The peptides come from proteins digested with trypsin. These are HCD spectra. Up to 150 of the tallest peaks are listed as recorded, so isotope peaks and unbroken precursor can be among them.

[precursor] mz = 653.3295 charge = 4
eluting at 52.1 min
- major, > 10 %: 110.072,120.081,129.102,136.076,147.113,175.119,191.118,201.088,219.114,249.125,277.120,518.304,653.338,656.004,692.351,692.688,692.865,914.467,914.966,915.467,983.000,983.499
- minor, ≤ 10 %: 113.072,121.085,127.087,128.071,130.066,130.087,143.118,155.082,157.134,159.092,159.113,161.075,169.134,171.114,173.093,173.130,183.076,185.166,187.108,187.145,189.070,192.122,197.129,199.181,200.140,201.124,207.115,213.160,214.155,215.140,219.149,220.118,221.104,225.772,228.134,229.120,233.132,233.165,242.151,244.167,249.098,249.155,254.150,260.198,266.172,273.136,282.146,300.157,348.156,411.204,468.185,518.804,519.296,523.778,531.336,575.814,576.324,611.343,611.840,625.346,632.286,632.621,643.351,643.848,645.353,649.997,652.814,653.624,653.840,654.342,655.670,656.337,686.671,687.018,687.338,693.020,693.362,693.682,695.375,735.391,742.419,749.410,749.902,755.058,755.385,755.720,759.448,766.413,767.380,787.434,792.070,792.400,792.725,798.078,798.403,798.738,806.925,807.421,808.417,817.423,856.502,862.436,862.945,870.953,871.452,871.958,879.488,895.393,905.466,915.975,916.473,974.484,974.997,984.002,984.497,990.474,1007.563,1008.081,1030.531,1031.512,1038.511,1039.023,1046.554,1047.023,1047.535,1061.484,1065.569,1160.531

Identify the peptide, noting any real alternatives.
  AFEAVQHSQDLYADYIVESLRR, almost certain

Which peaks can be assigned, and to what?
immonium F at 120.081; a2 at 191.118; y15++ at 914.467; y15++ M+1 at 914.966; immonium H at 110.072; b2 at 219.114; immonium Y at 136.076; y1 at 175.119; y16++ M+1 at 983.499; y16++ at 983.000; y16+++ M+1 at 656.004; y15++ M+2 at 915.467; y8++ at 518.304; int FE-CO at 249.125; int FE at 277.120; int EA at 201.088; y11++ at 692.865; y12++ at 749.410; y13-NH3++ at 798.403; y11++ M+1 at 693.362; y16++ M+2 at 984.002; y14++ M+1 at 871.452; y8++ M+1 at 518.804; y14++ at 870.953; immonium F M+1 at 121.085; y13++ at 806.925; int AV-CO at 143.118; y10++ at 611.343; y16+++ at 655.670; y13++ M+1 at 807.421; a2 M+1 at 192.122; b3 at 348.156; y17-NH3++ at 1038.511; y16-NH3++ at 974.484; y20+++ at 798.078; int EA-CO at 173.093; y6 at 759.448; int VQ-CO at 200.140; y19+++ at 755.058; y6-NH3 at 742.419; int SL at 201.124; int AV at 171.114; y15++ M+3 at 915.975; y16+++ M+2 at 656.337; y5-NH3 at 643.351; y14++ M+2 at 871.958; y10++ M+1 at 611.840; y9++ at 575.814; b2 M+1 at 220.118; int IV-CO at 185.166; y15-H2O++ at 905.466; int IV at 213.160; y17++ at 1047.023; int SL-CO at 173.130; y4 at 531.336; int VQ at 228.134; y16++ M+3 at 984.497; int HSQD at 468.185; y14-NH3++ at 862.436; int EAV at 300.157; y4++ at 266.172; int EAV-H2O at 282.146; int EA-H2O at 183.076; int DL at 229.120